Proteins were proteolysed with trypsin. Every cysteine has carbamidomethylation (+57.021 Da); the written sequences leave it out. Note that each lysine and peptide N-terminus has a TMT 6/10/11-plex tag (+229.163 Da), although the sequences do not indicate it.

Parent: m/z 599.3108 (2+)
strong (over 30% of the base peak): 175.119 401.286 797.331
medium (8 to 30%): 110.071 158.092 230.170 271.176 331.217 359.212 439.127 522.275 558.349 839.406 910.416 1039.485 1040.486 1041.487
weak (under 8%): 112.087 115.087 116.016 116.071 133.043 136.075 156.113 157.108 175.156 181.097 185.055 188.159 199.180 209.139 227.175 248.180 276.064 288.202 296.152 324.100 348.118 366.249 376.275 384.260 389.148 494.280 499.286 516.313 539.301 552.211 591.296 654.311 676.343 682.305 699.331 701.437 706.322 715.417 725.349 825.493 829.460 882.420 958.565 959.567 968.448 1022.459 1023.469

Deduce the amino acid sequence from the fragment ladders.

The 2+ precursor ion, m/z 599.3108, has neutral mass 1196.607 Da.

In the y series, reading runs from the C-terminus and begins at water plus a proton (19.018):
y1 175.119: +156.101 = R
y2 288.202: +113.083 = L/I
y3 401.286: +113.084 = L/I
y4 516.313: +115.027 = D
y5 676.343: +160.030 = C(+57.02)
y6 839.406: +163.063 = Y
From the last y ion to the intact peptide (MH+): 358.21 = E with the terminal +229.16

b ladder, read from the N-terminal end, beginning with a proton (1.007):
b1 359.212: +358.205 = E with the terminal +229.16
b2 522.275: +163.063 = Y
b3 682.305: +160.030 = C(+57.02)
b4 797.331: +115.026 = D
b5 910.416: +113.085 = L/I
Last b ion to MH+ minus water: 269.19 = a gap, perhaps L/I + R

The peptide assignment is EYCDLLR, for which the calculated mass is 1196.606 Da. The masses do not tell L from I, so that choice is not read from the ladders.

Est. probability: 99%
Peak assignments: 175.12 y1; 288.20 y2; 401.29 y3; 516.31 y4; 676.34 y5; 839.41 y6; 359.21 b1; 522.28 b2; 682.31 b3; 797.33 b4; 910.42 b5; 157.11 y1-H2O; 158.09 y1-NH3; 271.18 y2-NH3; 384.26 y3-NH3; 499.29 y4-NH3; 331.22 a1; 494.28 a2; 654.31 a3; 882.42 a5; 199.18 internal LL-CO; 227.18 internal LL; 276.06 internal CD; 324.10 internal YC; 389.15 internal CDL; 439.13 internal YCD; 552.21 internal YCDL; 112.09 immonium R-NH3; 133.04 immonium C(cam); 136.08 immonium Y; 230.17 intact tag